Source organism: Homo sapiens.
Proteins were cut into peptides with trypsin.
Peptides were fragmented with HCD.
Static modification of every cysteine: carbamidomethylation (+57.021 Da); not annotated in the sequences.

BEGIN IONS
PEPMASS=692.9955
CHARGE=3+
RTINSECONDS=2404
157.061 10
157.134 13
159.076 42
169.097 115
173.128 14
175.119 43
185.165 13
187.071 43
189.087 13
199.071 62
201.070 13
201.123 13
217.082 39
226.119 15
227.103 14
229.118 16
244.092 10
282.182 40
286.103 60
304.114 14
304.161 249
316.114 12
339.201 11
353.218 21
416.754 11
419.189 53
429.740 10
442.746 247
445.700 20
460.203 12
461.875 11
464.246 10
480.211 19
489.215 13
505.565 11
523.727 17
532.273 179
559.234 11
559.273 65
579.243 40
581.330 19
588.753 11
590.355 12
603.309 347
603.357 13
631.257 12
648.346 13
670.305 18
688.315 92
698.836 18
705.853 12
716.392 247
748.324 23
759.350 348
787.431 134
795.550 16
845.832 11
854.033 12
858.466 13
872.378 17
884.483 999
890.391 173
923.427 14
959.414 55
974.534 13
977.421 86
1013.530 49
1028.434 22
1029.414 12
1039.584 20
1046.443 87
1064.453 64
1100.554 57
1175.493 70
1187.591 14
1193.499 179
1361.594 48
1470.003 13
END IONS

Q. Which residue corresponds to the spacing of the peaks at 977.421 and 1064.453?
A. gap=87.032; residue=serine (S); residue mass=87.032

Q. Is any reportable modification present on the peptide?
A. Yes. The peptide carries the following: deamidation on Q11.

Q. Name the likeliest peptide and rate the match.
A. KTDDVEAMSSQ[+0.9840]PALALDER
Posterior probability: 99%

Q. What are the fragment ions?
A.
y1	175.119
y2	304.161
y3	419.189
y4	532.273
y5	603.309
y6	716.392
y7	787.431
y8	884.483
y8(2+)	442.746
y9	1013.530
y10	1100.554
y11	1187.591
b4	460.203
b5	559.273
b6	688.315
b7	759.350
b8	890.391
b8(2+)	445.700
b9	977.421
b9(2+)	489.215
b10	1064.453
b11	1193.499
b13	1361.594
b6-H2O	670.305
b8-H2O	872.378
b9-H2O	959.414
b9-H2O(2+)	480.211
b10-H2O	1046.443
b10-H2O(2+)	523.727
b11-H2O	1175.493
int PA	169.097
int TD-CO	189.087
int TD-H2O	199.071
int VE-CO	201.123
int TD	217.082
int Q[+0.9840]P	227.103
int VE	229.118
int PAL	282.182
int SSQ[+0.9840]-H2O	286.103
int SSQ[+0.9840]	304.114
int PALA	353.218
int PALALD	581.330

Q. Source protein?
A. Microtubule-associated protein 1B (MAP1B, P46821), residues 1477 to 1495.

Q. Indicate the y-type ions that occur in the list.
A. y1, y2, y3, y4, y5, y6, y7, y8, y9, y10 and y11.

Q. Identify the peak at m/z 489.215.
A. m/z 489.215 is labelled b9(2+), which refers to the first 9 residues (KTDDVEAMS), charge 2+.